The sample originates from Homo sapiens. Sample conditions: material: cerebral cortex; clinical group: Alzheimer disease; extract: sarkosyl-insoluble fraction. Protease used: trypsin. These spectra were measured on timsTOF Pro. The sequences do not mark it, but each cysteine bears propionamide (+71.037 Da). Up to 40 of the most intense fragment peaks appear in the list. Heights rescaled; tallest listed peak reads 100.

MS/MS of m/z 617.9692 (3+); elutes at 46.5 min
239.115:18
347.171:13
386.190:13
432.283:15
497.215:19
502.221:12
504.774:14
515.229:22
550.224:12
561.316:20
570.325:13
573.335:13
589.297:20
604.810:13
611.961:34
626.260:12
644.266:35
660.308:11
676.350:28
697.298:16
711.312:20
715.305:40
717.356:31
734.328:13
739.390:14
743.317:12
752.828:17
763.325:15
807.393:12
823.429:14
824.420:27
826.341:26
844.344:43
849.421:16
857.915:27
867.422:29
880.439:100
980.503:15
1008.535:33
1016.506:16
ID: HTFEEAEKGFDETLAK [almost certain, 99%]
Modifications: none; Calculated monoisotopic mass: 1850.8687 Da; Mass error: +9.2 ppm; Bond coverage: 12 of 15; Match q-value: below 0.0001; Protein match: Serine/threonine-protein kinase mTOR (MTOR, P42345); Location: 236-251; Organism: Homo sapiens
Annotation:
239.12,b2
386.19,b3
432.28,y4
497.22,b4-H2O
504.77,y9^2
515.23,b4
561.32,y5
604.81,y11^2
611.96,precursor-H2O^3
626.26,b5-H2O
644.27,b5
676.35,y6
697.30,b6-H2O
715.31,b6
752.83,b13-NH3^2
807.39,y14^2
823.43,y7
826.34,b7-H2O
844.34,b7
857.92,y15^2
880.44,y8
1008.54,y9